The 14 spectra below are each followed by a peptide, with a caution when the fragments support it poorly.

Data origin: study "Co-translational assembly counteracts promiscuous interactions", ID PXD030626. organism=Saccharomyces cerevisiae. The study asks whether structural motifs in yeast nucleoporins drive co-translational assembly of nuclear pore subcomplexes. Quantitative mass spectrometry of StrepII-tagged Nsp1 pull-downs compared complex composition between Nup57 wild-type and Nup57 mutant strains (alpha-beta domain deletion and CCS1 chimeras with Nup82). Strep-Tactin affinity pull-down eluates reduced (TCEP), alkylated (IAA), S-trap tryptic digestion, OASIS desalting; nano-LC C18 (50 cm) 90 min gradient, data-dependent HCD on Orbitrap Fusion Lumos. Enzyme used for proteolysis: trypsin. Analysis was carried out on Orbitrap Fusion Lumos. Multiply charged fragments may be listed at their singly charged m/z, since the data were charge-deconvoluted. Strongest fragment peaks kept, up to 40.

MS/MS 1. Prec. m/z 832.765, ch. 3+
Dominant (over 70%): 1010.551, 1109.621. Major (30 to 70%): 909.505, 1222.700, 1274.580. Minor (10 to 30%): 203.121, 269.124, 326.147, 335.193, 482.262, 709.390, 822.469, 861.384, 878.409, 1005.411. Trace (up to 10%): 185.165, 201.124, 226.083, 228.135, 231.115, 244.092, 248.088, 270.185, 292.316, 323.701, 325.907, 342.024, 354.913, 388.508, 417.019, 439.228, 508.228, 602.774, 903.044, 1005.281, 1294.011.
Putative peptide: VMENYQLGPNGAIVTSLNLFSTK
Confidence in the match: 90%
Intensity explained: 79%; Bonds covered: 10 of 22; Species: Saccharomyces cerevisiae; Observed mass: 2495.273 Da
Annotation: 1109.621 [y10], 1010.551 [y9], 909.505 [y8], 1222.700 [y11], 1274.580 [b12], 335.193 [y3], 709.390 [y6], 822.469 [y7], 482.262 [y4], 878.409 [b7], 326.147 [internal GPNG], 203.121 [a2], 269.124 [internal GPN], 861.384 [b7-NH3], 201.124 [internal VT], 231.115 [b2], 228.135 [internal LN], 226.083 [internal EN-H2O], 244.092 [internal EN]

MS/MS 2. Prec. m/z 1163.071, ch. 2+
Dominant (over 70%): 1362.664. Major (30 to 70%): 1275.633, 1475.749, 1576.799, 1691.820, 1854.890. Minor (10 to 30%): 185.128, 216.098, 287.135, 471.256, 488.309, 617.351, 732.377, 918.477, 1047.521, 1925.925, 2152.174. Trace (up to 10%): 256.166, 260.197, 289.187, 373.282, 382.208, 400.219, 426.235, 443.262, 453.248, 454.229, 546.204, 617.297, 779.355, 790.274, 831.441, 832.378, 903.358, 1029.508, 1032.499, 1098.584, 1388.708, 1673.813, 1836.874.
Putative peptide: ALSQAYDTLSIDESVDEDIIK
Confidence in the match: 99%
Intensity explained: 89%; Bonds covered: 16 of 20; Species: Saccharomyces cerevisiae; Observed mass: 2324.127 Da
Annotation: 1362.664 [y12], 1691.820 [y15], 1475.749 [y13], 1854.890 [y16], 1275.633 [y11], 1576.799 [y14], 918.477 [y8], 471.256 [b5], 216.098 [internal SQ], 732.377 [y6], 287.135 [internal SQA], 1047.521 [y9], 617.351 [y5], 1925.925 [y17], 185.128 [b2], 488.309 [y4], 260.197 [y2], 373.282 [y3], 1836.874 [y16-H2O], 454.229 [b5-NH3], 1673.813 [y15-H2O], 1029.508 [y9-H2O], 1032.499 [b10-H2O], 831.441 [y7], 453.248 [b5-H2O], 400.219 [b4], 832.378 [b8-H2O], 382.208 [b4-H2O], 617.297 [b6-NH3], 443.262 [a5]

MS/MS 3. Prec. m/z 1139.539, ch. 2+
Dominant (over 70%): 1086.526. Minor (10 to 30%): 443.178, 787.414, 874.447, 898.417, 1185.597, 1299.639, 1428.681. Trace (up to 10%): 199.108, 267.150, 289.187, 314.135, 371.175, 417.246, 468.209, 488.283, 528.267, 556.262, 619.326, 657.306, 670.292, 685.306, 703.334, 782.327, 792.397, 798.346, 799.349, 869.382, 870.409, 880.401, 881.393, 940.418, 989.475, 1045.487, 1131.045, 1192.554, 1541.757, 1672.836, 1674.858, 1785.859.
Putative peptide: FFPTDELENVPDSPAMAQAAK
Confidence in the match: 99%
Intensity explained: 79%; Bonds covered: 12 of 20; Species: Saccharomyces cerevisiae; Observed mass: 2277.063 Da
Annotation: 1086.526 [y11], 874.447 [y9], 787.414 [y8], 1299.639 [y13], 443.178 [internal PTDE], 1185.597 [y12], 1428.681 [y14], 314.135 [internal PTD], 685.306 [internal PTDELE], 556.262 [internal PTDEL], 1192.554 [b10], 488.283 [y5], 1541.757 [y15], 267.150 [a2], 417.246 [y4], 289.187 [y3], 619.326 [y6], 468.209 [internal PDSPA], 989.475 [y10], 199.108 [internal PT], 371.175 [internal PAMA]

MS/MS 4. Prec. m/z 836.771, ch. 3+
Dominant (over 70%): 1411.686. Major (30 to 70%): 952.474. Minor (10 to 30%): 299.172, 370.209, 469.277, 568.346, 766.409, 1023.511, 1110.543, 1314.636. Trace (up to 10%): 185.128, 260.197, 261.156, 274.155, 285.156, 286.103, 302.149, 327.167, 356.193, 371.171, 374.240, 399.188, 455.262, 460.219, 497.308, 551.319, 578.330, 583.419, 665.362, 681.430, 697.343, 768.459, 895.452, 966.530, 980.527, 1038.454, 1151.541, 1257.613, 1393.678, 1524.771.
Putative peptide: AINAVVISESLPGFSAGETSGFLNK
Confidence in the match: 99%
Intensity explained: 87%; Bonds covered: 20 of 24; Species: Saccharomyces cerevisiae; Observed mass: 2507.291 Da
Annotation: 1411.686 [y14], 952.474 [y9], 1110.543 [y11], 766.409 [y7], 469.277 [b5], 568.346 [b6], 1023.511 [y10], 370.209 [b4], 1314.636 [y13], 299.172 [b3], 665.362 [y6], 261.156 [y2], 681.430 [b7], 966.530 [b10-H2O], 551.319 [b6-NH3], 578.330 [y5], 1257.613 [y12], 285.156 [internal NAV], 374.240 [y3], 1393.678 [y14-H2O], 895.452 [y8], 185.128 [b2], 302.149 [internal PGF], 768.459 [b8], 460.219 [internal PGFSA], 697.343 [y14-H2O++], 1524.771 [y15]

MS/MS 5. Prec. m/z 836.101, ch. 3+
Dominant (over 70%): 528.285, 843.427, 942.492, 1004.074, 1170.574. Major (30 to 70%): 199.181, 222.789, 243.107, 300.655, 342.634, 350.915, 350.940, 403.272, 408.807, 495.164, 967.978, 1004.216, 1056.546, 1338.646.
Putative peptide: YGTPVTAISSVLFNNVDSIFAYK
Confidence in the match: 60%
Also possible: something unlisted, 40%
Observed mass: 2505.281 Da
Annotation: 843.427 [y7], 1170.574 [y10], 528.285 [y4], 942.492 [y8], 1056.546 [y9]

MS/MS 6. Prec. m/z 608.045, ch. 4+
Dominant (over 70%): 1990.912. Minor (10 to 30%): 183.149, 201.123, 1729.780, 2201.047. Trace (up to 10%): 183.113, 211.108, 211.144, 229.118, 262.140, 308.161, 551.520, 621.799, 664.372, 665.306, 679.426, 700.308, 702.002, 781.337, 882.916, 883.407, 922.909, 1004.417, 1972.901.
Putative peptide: unidentified
Observed mass: 2428.151 Da

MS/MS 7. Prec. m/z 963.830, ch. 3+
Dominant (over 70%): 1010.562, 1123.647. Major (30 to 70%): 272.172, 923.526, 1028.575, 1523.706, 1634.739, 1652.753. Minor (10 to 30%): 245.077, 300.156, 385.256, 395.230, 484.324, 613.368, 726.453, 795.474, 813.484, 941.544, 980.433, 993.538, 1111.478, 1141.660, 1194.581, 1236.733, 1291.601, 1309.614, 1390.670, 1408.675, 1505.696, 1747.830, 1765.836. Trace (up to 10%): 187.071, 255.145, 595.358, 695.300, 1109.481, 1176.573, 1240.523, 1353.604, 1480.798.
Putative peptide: unassigned
Observed mass: 2888.468 Da

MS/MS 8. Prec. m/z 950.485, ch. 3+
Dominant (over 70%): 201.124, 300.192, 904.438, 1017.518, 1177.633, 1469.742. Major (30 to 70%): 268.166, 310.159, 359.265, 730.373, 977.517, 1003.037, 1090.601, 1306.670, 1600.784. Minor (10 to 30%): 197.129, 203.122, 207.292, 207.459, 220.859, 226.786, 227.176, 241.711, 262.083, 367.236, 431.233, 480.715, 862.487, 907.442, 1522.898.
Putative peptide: unassigned
Observed mass: 2848.433 Da

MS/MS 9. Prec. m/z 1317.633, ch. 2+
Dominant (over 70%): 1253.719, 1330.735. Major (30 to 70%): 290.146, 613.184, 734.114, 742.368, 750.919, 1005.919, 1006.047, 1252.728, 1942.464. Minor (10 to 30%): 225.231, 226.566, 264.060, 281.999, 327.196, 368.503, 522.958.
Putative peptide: no confident match
Observed mass: 2633.251 Da

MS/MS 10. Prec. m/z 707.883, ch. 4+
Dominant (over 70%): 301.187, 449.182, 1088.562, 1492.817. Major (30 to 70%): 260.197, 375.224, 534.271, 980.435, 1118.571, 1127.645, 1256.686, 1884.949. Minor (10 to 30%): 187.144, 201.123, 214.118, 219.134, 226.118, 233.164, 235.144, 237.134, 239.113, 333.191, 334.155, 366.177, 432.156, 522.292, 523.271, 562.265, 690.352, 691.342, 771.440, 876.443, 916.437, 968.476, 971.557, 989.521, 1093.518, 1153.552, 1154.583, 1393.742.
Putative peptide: no reliable match
Observed mass: 2827.503 Da

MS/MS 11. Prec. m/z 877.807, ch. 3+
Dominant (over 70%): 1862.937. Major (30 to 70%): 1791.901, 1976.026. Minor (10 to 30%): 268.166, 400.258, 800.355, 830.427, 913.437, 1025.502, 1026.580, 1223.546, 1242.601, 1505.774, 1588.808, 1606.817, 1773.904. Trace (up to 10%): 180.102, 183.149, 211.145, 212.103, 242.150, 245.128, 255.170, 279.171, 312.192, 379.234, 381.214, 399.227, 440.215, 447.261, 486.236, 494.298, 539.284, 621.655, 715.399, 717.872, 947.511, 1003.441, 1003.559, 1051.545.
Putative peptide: unidentified
Observed mass: 2630.399 Da

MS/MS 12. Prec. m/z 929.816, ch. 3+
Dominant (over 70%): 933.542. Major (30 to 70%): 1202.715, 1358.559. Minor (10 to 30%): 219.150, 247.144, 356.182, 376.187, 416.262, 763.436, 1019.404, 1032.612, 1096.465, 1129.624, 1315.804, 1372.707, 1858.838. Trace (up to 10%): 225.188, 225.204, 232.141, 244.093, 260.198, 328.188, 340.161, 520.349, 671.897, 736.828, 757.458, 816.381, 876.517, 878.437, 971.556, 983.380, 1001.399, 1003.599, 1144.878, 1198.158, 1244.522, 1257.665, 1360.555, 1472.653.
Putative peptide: unknown
Observed mass: 2786.426 Da

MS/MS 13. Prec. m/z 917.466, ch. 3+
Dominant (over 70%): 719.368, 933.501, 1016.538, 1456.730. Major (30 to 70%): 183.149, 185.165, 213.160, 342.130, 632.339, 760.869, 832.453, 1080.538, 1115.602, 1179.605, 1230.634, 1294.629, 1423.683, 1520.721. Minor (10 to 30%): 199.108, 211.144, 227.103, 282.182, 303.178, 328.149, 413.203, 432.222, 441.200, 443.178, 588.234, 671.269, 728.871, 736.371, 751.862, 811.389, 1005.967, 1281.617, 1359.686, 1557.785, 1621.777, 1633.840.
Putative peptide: not identified
Observed mass: 2749.376 Da

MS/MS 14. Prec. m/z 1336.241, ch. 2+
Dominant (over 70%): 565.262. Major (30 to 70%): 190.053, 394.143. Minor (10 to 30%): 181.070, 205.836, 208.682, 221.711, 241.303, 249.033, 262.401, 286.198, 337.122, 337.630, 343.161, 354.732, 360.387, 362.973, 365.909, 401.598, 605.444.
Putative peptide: not identified
Observed mass: 2670.467 Da